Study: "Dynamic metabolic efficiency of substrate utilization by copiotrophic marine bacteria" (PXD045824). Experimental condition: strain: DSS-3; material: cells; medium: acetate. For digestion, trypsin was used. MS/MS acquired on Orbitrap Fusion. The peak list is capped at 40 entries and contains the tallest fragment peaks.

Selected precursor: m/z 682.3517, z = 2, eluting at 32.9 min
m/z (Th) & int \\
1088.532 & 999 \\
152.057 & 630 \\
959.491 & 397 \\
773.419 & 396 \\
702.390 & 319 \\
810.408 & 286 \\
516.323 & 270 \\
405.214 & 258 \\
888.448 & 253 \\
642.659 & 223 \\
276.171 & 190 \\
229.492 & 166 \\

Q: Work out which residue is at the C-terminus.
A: The residue is arginine (R).

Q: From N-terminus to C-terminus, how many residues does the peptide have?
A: Its length is 13 residues.

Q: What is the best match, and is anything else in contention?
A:
* FKEADAGEKGGVR, 99%

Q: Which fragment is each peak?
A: y5 (516.323); y7 (702.390); y8 (773.419); y9 (888.448); y10 (959.491); y11 (1088.532); b2 (276.171); b3 (405.214)

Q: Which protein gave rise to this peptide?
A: Succinate--CoA ligase [ADP-forming] subunit beta (sucC, Q5LXC4, Ruegeria pomeroyi), residues 59 to 71.

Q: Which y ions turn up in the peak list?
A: y5, y7, y8, y9, y10 and y11.

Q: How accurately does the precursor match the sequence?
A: The theoretical value, m/z 682.3519, yields a relative error of -0.2 ppm.